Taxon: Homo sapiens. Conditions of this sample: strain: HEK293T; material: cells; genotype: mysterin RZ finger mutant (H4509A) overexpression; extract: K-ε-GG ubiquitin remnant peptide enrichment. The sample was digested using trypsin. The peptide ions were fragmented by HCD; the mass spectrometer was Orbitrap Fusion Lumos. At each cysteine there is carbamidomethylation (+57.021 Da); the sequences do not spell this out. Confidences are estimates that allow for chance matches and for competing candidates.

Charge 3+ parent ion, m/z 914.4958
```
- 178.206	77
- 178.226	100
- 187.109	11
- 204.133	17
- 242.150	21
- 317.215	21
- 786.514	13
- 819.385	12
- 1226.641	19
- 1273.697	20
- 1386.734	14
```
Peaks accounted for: 242.15 = b2, 317.22 = y3, 1273.70 = y12, 1226.64 = b9, 204.13 = y2, 786.51 = y8, 187.11 = y2-NH3
Interpretation: LQLK[+114.0429]DQLLCLETEQESILGVIGK 0.90
Mass error: -0.9 ppm
Share of listed intensity explained: 38%
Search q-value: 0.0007